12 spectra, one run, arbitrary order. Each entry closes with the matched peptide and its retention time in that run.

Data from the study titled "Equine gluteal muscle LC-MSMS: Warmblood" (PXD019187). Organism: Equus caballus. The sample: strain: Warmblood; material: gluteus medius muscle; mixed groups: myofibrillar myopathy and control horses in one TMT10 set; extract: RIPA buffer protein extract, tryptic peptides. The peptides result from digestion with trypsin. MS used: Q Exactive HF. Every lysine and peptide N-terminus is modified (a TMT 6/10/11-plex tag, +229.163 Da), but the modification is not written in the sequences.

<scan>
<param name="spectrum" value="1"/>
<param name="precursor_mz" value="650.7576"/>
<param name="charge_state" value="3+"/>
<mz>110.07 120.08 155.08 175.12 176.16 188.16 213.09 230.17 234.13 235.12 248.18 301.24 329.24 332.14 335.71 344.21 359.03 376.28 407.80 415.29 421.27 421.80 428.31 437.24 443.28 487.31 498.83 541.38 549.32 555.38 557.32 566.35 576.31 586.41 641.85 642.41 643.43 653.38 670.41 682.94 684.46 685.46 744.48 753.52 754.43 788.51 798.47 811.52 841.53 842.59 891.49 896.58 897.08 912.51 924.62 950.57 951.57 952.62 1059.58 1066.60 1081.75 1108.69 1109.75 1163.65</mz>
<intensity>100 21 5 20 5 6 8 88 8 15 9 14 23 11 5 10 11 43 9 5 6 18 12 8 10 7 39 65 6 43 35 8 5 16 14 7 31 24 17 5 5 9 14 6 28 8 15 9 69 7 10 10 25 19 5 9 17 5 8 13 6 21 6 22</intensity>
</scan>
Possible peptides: {"VVGKPGIPTGPIK": "high, 99%"}
What each peak is: 230.17 (intact tag); 841.53 (y6); 376.28 (y1); 555.38 (b7^2); 498.83 (b6^2); 643.43 (y4); 329.24 (b1); 1108.69 (y9); 421.80 (b4^2); 586.41 (y3); 301.24 (a1); 744.48 (y5); 428.31 (b2); 811.52 (y12^2); 842.59 (b4); 1109.75 (b7); 1081.75 (a7); 421.27 (y6^2); 682.94 (b10^2)
tR = 59.1 min

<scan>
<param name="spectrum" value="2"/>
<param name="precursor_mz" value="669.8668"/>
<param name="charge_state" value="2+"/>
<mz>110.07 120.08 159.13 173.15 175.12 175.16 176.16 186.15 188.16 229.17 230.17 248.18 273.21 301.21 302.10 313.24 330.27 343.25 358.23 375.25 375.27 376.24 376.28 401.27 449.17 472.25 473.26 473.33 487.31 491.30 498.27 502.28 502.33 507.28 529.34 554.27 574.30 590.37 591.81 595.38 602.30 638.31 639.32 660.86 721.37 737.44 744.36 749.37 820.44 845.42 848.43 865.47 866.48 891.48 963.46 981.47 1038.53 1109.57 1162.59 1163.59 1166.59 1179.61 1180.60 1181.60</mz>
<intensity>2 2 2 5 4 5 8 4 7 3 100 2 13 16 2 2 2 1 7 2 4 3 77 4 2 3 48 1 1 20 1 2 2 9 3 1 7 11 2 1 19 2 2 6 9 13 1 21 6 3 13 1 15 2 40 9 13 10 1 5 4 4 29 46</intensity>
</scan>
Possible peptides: {"AGDEFVDK": "high, 99%"}
What each peak is: 230.17 (intact tag); 376.28 (y1); 473.26 (b3); 963.46 (b7); 749.37 (b5); 491.30 (y2); 602.30 (b4); 301.21 (b1); 866.48 (y5); 273.21 (a1); 848.43 (b6); 1038.53 (y7); 737.44 (y4); 590.37 (y3); 721.37 (a5); 358.23 (b2); 574.30 (a4); 660.86 (prec-18^2); 820.44 (a6); 302.10 (internal GDE); 120.08 (imm F); 449.17 (internal GDEF)
tR = 50.7 min

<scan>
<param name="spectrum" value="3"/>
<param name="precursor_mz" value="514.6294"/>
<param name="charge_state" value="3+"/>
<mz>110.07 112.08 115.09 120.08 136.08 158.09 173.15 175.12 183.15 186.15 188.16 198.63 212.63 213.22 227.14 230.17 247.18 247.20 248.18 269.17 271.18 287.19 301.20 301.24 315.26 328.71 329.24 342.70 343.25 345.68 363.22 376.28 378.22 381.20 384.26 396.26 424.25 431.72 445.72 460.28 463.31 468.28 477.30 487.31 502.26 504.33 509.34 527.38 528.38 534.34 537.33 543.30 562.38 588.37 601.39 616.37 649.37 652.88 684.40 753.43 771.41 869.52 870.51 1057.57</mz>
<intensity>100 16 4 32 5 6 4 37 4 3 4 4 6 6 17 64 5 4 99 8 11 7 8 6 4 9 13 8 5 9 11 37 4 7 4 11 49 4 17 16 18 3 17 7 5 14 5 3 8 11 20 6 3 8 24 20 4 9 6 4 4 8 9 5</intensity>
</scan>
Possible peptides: {"GHLFAADPQK": "high, 99%"}
What each peak is: 110.07 (imm H); 230.17 (intact tag); 424.25 (b2); 376.28 (y1); 120.08 (imm F); 601.39 (y3); 537.33 (b3); 504.33 (y2); 396.26 (a2); 269.17 (b3^2); 301.20 (y3^2); 342.70 (b4^2); 287.19 (b1); 487.31 (y2-17); 212.63 (b2^2); 684.40 (b4); 509.34 (a3); 378.22 (b5^2)
tR = 43.7 min

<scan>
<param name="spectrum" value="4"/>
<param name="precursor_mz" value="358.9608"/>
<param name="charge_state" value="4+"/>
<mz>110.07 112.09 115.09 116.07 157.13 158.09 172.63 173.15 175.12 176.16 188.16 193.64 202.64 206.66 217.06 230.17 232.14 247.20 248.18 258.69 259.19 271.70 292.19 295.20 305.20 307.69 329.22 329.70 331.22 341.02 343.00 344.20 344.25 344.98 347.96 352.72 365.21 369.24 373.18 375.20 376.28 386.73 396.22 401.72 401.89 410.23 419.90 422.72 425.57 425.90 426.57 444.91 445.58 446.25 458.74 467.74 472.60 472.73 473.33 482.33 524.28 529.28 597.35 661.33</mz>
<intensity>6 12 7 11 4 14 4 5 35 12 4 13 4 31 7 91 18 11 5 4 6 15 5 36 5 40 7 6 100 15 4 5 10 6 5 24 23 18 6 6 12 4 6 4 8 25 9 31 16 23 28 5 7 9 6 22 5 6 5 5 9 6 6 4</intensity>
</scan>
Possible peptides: {"RIDDDKGR": "high, 99%"}
What each peak is: 230.17 (intact tag); 307.69 (b3^2); 295.20 (y3^2); 175.12 (y1); 422.72 (b5^2); 410.23 (y5^2); 352.72 (y4^2); 365.21 (b4^2); 467.74 (y6^2); 232.14 (y2); 158.09 (y1-17); 193.64 (b1^2); 112.09 (imm R-17); 524.28 (y7^2); 458.74 (y6-18^2); 597.35 (b3-17); 482.33 (b2-17); 344.20 (y4-17^2); 401.72 (y5-17^2)
tR = 24.7 min

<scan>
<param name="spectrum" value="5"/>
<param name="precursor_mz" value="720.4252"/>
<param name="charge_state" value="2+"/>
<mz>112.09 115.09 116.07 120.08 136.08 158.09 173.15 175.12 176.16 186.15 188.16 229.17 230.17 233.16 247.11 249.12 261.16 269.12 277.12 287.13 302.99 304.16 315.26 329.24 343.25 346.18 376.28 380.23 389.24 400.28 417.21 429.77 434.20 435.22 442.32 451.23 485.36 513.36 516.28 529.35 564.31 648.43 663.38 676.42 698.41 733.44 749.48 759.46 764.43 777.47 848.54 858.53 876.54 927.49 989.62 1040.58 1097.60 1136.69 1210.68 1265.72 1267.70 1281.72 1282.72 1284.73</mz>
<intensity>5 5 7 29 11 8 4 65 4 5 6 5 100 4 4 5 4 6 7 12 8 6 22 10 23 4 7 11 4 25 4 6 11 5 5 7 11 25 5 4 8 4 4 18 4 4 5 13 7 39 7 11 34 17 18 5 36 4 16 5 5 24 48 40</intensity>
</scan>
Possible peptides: {"LGIYTVLFER": "high, 99%"}
What each peak is: 230.17 (intact tag); 175.12 (y1); 777.47 (b5); 1097.60 (y9); 876.54 (b6); 120.08 (imm F); 400.28 (b2); 513.36 (b3); 343.25 (b1); 315.26 (a1); 676.42 (b4); 989.62 (b7); 927.49 (y7); 759.46 (b5-18); 287.13 (y2-17); 485.36 (a3); 858.53 (b6-18); 434.20 (y3-17); 136.08 (imm Y); 158.09 (y1-17); 564.31 (y4); 764.43 (y6); 277.12 (internal FE); 848.54 (a6); 451.23 (y3); 304.16 (y2); 1040.58 (y8); 435.22 (internal GIYT); 112.09 (imm R-17); 249.12 (internal FE-28); 749.48 (a5); 233.16 (internal LF-28); 648.43 (a4); 1136.69 (b8); 261.16 (internal LF); 663.38 (y5)
tR = 90.0 min

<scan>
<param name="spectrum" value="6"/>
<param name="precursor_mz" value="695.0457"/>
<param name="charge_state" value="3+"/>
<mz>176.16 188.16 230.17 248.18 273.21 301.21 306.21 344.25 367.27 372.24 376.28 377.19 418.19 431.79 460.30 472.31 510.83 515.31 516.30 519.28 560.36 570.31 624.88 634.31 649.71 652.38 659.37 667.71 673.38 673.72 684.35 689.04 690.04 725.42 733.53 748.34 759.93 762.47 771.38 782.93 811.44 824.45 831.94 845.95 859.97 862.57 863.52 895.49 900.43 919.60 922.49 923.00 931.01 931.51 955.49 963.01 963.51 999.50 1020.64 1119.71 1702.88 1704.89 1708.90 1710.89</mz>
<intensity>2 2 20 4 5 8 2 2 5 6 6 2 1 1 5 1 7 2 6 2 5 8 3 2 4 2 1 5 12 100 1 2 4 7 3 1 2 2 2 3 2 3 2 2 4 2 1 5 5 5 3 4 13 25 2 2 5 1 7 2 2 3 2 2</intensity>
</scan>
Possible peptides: {"AAM(+15.99)DNSEVTGEKK": "high, 99%"}
What each peak is: 673.72 (prec-64^3); 230.17 (intact tag); 301.21 (b1); 570.31 (b4-64); 725.42 (y9^2); 510.83 (y5^2); 1020.64 (y5); 376.28 (y1); 372.24 (b2); 367.27 (y2^2); 460.30 (y4^2); 560.36 (y6^2); 919.60 (y4); 273.21 (a1); 900.43 (b7-64); 782.93 (y10^2); 624.88 (y7^2); 733.53 (y2); 344.25 (a2); 771.38 (b6-64); 1119.71 (y6); 634.31 (b4); 689.04 (prec-18^3); 519.28 (b3); 862.57 (y3); 999.50 (b8-64); 431.79 (y3^2); 684.35 (b5-64); 748.34 (b5)
tR = 36.4 min

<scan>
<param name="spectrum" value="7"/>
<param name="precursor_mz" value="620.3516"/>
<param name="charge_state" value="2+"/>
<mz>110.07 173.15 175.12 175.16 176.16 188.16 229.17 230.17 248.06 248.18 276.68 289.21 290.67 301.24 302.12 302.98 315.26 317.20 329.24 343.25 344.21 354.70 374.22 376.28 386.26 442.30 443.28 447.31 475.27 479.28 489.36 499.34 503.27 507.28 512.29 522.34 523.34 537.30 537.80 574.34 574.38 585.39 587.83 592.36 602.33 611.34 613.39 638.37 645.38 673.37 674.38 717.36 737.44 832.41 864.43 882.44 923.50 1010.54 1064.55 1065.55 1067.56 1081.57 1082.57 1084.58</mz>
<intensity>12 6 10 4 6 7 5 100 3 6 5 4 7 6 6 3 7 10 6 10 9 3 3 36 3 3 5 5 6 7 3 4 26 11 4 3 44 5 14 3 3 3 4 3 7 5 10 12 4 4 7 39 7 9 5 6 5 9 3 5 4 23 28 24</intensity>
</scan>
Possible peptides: {"SGEVDFK": "high, 99%"}
What each peak is: 230.17 (intact tag); 523.34 (y2); 717.36 (b5); 376.28 (y1); 503.27 (b3); 638.37 (y3); 317.20 (b1); 737.44 (y4); 602.33 (b4); 475.27 (a3); 864.43 (b6); 923.50 (y6); 611.34 (prec-18^2); 289.21 (a1); 374.22 (b2); 574.34 (a4)
tR = 48.8 min

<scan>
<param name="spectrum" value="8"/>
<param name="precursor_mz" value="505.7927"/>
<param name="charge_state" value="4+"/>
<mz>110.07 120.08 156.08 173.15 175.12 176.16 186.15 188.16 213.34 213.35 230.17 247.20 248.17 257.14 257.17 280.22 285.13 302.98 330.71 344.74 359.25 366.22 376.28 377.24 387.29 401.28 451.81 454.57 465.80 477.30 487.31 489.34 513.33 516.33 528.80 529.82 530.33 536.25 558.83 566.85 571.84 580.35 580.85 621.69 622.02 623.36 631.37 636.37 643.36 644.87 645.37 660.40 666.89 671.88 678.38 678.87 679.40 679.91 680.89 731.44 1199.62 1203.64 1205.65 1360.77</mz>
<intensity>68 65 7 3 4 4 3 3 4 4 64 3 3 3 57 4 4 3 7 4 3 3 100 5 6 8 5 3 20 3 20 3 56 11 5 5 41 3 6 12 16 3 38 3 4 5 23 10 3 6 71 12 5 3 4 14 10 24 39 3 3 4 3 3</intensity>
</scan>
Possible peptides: {"KTLEETEAFHK": "high, 99%"}
What each peak is: 376.28 (y1); 645.37 (b7^2); 110.07 (imm H); 120.08 (imm F); 230.17 (intact tag); 257.17 (y2^2); 513.33 (y2); 530.33 (b5^2); 680.89 (b8^2); 580.85 (b6^2); 465.80 (b4^2); 571.84 (b6-18^2); 660.40 (y3); 636.37 (b7-18^2); 401.28 (b3^2); 330.71 (y3^2); 344.74 (b2^2); 285.13 (internal FH); 731.44 (y4); 257.14 (internal FH-28); 1360.77 (b8); 366.22 (y4^2); 671.88 (b8-18^2); 359.25 (y1-17)
tR = 47.5 min

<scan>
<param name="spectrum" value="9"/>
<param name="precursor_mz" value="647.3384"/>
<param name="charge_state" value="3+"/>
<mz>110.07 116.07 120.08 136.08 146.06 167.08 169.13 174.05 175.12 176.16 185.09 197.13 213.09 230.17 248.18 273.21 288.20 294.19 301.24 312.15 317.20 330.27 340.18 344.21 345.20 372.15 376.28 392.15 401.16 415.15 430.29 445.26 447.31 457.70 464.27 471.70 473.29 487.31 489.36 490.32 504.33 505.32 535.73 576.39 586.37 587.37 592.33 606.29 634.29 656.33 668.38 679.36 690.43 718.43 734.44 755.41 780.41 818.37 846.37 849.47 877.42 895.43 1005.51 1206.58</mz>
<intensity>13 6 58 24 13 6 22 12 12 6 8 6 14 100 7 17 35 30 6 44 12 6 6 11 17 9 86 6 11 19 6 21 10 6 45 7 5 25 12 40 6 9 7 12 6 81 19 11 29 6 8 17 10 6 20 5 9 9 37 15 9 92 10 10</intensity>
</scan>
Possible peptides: {"NTFSTDPVDFPNK": "high, 99%"}
What each peak is: 230.17 (intact tag); 895.43 (b6); 376.28 (y1); 587.37 (y3); 120.08 (imm F); 312.15 (internal DPV); 490.32 (y2); 294.19 (y3^2); 169.13 (internal PV-28); 445.26 (b2); 734.44 (y4); 592.33 (b3); 679.36 (b4); 849.47 (y5); 213.09 (internal DP); 344.21 (b1); 1206.58 (b9); 780.41 (b5); 877.42 (b6-18); 185.09 (internal DP-28); 197.13 (internal PV); 473.29 (y2-17)
tR = 67.8 min

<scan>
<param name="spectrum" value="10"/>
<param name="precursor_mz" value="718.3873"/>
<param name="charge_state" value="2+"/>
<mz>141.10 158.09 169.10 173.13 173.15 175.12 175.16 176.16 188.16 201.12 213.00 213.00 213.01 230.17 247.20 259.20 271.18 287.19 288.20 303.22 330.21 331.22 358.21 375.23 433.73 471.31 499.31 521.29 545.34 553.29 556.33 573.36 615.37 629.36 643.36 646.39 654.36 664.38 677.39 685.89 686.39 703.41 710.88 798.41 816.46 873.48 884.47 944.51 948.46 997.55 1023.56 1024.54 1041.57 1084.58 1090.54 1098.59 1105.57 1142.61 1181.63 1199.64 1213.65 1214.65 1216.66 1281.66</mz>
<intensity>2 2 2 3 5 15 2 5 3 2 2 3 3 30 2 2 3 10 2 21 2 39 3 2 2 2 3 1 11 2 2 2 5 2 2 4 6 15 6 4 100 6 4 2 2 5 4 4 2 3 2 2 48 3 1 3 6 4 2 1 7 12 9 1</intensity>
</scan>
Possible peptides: {"TPAGSM(+15.99)TGISIR": "high, 99%"}
What each peak is: 686.39 (prec-64^2); 1041.57 (y11-64); 331.22 (b1); 230.17 (intact tag); 303.22 (a1); 175.12 (y1); 545.34 (y5); 1105.57 (y11); 873.48 (y9-64); 615.37 (a5); 944.51 (y10-64); 884.47 (b8-64); 646.39 (y6); 997.55 (b9-64); 271.18 (y2-17); 358.21 (y3-17); 1084.58 (b10-64); 499.31 (b3); 288.20 (y2); 643.36 (b5); 158.09 (y1-17); 948.46 (b8); 629.36 (y6-17); 556.33 (b4); 375.23 (y3); 471.31 (a3); 816.46 (y8-64); 553.29 (y11^2); 521.29 (y11-64^2)
tR = 43.9 min

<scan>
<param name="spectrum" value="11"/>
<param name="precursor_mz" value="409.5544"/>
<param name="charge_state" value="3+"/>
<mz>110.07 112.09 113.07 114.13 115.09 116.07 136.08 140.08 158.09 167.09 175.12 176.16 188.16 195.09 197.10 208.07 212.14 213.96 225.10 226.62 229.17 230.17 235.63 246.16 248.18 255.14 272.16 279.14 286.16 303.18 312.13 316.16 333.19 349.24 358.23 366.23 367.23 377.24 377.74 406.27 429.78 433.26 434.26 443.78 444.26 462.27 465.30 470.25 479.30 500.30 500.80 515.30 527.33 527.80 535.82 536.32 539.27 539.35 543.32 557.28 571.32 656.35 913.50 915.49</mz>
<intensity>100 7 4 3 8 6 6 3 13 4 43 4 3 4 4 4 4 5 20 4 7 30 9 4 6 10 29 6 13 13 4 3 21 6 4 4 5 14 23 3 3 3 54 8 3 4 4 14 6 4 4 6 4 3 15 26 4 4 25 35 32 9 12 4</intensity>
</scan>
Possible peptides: {"FGHVSHSAR": "high, 99%"}
What each peak is: 110.07 (imm H); 434.26 (b2); 175.12 (y1); 557.28 (y5); 571.32 (b3); 230.17 (intact tag); 543.32 (a3); 333.19 (y3); 225.10 (internal SH); 470.25 (y4); 377.24 (b1); 286.16 (b3^2); 158.09 (y1-17); 656.35 (y6); 235.63 (y4^2); 112.09 (imm R-17); 349.24 (a1); 279.14 (y5^2); 167.09 (internal GH-28); 195.09 (internal GH); 539.27 (y5-18); 197.10 (internal SH-28); 246.16 (y2); 226.62 (y4-18^2); 312.13 (internal SHS); 406.27 (a2); 316.16 (y3-17)
tR = 20.4 min

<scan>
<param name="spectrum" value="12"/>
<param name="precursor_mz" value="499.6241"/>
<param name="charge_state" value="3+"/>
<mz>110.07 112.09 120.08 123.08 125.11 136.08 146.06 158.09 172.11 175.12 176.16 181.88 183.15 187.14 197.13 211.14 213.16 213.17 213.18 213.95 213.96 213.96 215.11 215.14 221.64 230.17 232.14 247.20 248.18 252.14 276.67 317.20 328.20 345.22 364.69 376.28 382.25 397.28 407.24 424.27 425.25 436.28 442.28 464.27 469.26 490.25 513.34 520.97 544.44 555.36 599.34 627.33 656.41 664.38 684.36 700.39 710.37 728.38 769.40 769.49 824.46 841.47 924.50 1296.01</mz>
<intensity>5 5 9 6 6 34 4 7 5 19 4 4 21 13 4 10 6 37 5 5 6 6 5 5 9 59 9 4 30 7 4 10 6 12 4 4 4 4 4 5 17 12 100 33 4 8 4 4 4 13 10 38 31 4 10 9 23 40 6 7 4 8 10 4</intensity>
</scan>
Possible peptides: {"SFYTLTLPLGR": "high, 99%"}
What each peak is: 442.28 (y4); 230.17 (intact tag); 728.38 (b4); 627.33 (b3); 136.08 (imm Y); 464.27 (b2); 656.41 (y6); 710.37 (b4-18); 183.15 (internal LP-28); 175.12 (y1); 425.25 (y4-17); 555.36 (y5); 187.14 (internal TL-28); 436.28 (a2); 345.22 (y3); 924.50 (b6-18); 317.20 (b1); 599.34 (a3); 211.14 (internal LP); 221.64 (y4^2); 700.39 (a4); 120.08 (imm F); 232.14 (y2); 841.47 (b5); 769.49 (y7); 158.09 (y1-17); 328.20 (y3-17); 424.27 (y4-18); 215.11 (y2-17); 112.09 (imm R-17); 215.14 (internal TL); 197.13 (internal TL-18)
tR = 83.0 min